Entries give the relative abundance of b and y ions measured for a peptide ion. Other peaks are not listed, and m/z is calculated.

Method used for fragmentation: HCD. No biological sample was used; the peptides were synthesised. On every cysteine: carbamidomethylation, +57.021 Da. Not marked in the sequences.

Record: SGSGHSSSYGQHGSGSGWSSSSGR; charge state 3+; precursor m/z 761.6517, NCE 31
136.073 10 Imm-Y
175.119 23 y1
426.173 43 b5
493.237 20 y5
513.205 27 b6
580.269 20 y6
586.739 55 b12++
600.237 13 b7
615.250 34 b13++
624.771 88 y13++
658.766 28 b14++
687.269 18 b8
687.277 18 b15++
717.311 15 y15++
730.793 19 b16++
766.348 19 y7
823.369 37 y8
850.333 16 b9
885.875 51 y18++
907.354 19 b10
929.391 95 y19++
967.423 52 y10
1035.413 64 b11
1054.455 48 y11
1111.476 100 y12

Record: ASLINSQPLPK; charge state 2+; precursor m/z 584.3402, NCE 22
147.113 3 y1
159.076 6 b2
244.166 51 y2
272.160 38 b3
357.250 23 y3
385.245 28 b4
392.222 1 y7++
448.764 13 y8++
454.302 35 y4
499.287 8 b5
505.306 31 y9++
548.822 7 y10++
582.361 9 y5
586.320 3 b6
669.393 27 y6
714.378 23 b7
783.436 100 y7
811.431 1 b8
896.520 39 y8
924.515 12 b9
1009.604 5 y9
1021.568 1 b10
1096.636 1 y10

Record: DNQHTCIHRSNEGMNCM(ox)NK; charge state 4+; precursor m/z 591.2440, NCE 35
147.113 20 y1
230.077 17 b2
261.156 21 y2
284.615 7 y4++
298.625 4 b5++
341.636 8 y5++
358.136 4 b3
408.191 18 y3
417.188 4 b10+++
455.202 6 b11+++
495.195 6 b4
498.216 16 b12+++
498.540 13 y12+++
517.224 66 b13+++
568.222 43 y4
581.762 4 b9++
598.918 10 b15+++
623.260 11 y15+++
625.278 7 b10++
668.947 21 y16+++
682.265 74 y5
746.821 16 b12++
747.306 24 y12++
756.273 6 b6
775.332 100 b13++
813.305 12 y6
840.852 20 b14++
870.327 7 y7
897.873 12 b15++
934.387 5 y15++

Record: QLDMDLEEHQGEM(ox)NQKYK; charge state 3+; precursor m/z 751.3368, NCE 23
147.113 2 y1
242.150 30 b2
310.176 7 y2
357.177 5 b3
507.240 2 y8++
571.269 3 y9++
639.798 9 y10++
704.320 17 y11++
768.841 27 y12++
825.383 36 y13++
882.896 48 y14++
948.417 22 y15++
974.414 3 b8
1005.930 100 y16++
1013.472 3 y8
1062.472 10 y17++

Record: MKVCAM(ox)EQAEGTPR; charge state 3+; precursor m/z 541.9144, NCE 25
136.589 1 y2++
175.119 2 y1
260.143 21 b2
272.172 17 y2
280.145 3 y5++
295.643 1 b5++
315.664 5 y6++
359.211 9 b3
369.161 8 b6++
373.219 7 y3
379.693 3 y7++
430.241 83 y4
433.682 16 b7++
444.215 2 y8++
497.711 42 b8++
517.732 8 y9++
519.242 19 b4
533.230 25 b9++
553.251 6 y10++
559.283 91 y5
590.279 13 b5
597.751 6 b10++
626.262 1 b11++
630.321 100 y6
633.266 7 y11++
682.800 9 y12++
737.314 14 b6
746.848 8 y13++
758.379 13 y7
866.357 15 b7
887.422 8 y8
994.415 9 b8
1034.457 1 y9
1065.453 7 b9
1105.494 2 y10

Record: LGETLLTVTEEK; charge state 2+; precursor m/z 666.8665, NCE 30
147.113 29 y1
171.113 42 b2
276.155 13 y2
300.155 28 b3
401.203 30 b4
405.198 14 y3
506.246 35 y4
514.287 18 b5
605.314 27 y5
627.371 7 b6
706.362 81 y6
819.446 100 y7
827.487 5 b8
932.530 47 y8
1033.578 40 y9
1162.620 12 y10
1219.642 37 y11

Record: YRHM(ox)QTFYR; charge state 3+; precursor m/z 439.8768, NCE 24
175.119 13 y1
229.119 20 b3++
243.129 3 y3++
293.653 3 y4++
302.637 34 b4++
320.172 24 b2
338.182 29 y2
366.666 50 b5++
417.190 30 b6++
431.200 31 y6++
457.231 82 b3
485.251 77 y3
490.724 10 b7++
499.729 25 y7++
572.256 4 b8++
577.780 13 y8++
586.298 100 y4
604.266 16 b4
714.357 39 y5
732.325 4 b5
833.372 1 b6
861.392 7 y6

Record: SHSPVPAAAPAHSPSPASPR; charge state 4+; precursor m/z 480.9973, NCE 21
175.119 1 y1
225.098 5 b2
254.629 1 b5++
264.150 9 y5++
303.156 17 b6++
312.130 5 b3
338.674 15 b7++
356.193 2 y7++
359.204 2 y3
368.525 11 y11+++
374.193 32 b8++
375.193 3 b12+++
392.204 6 y12+++
399.709 2 y8++
404.204 1 b13+++
409.183 5 b4
409.711 16 b9++
415.883 1 y13+++
430.241 2 y4
465.565 1 b15+++
468.238 6 y9++
471.913 100 y15+++
503.757 2 y10++
508.251 56 b5
527.294 8 y5
552.283 87 y11++
562.286 1 b12++
587.802 25 y12++
605.802 1 b13++
614.326 4 y6
623.320 45 y13++
658.839 22 y14++
676.341 11 b7
697.844 5 b15++
707.365 29 y15++
711.378 9 y7
747.378 14 b8
798.410 4 y8
818.416 3 b9
935.469 1 y9

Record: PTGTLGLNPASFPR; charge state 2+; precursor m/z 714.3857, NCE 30
175.119 1 y1
199.108 19 b2
256.129 11 b3
272.172 13 y2
357.177 23 b4
419.240 7 y3
470.261 10 b5
506.272 7 y4
527.282 4 b6
536.301 1 y10++
577.309 3 y5
640.366 4 b7
665.859 3 y13++
674.362 71 y6
754.409 10 b8
788.405 51 y7
901.489 22 y8
922.499 1 b10
958.510 100 y9
1071.595 35 y10
1172.642 9 y11
1229.664 39 y12
1330.711 17 y13

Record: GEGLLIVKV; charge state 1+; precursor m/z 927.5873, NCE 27
246.181 20 y2
345.250 27 y3
357.177 24 b4
458.334 46 y4
470.261 85 b5
571.418 17 y5
583.345 100 b6
682.413 95 b7
741.523 19 y7
810.508 18 b8

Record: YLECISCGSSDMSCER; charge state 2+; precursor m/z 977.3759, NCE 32
175.119 7 y1
277.155 29 b2
304.162 3 y2
406.197 12 b3
464.192 6 y3
551.224 10 y4
566.228 10 b4
682.265 25 y5
797.292 6 y6
884.324 11 y7
971.356 9 y8
1028.377 39 y9
1188.408 29 y10
1275.440 100 y11
1388.524 22 y12
1548.555 16 y13
1677.597 10 y14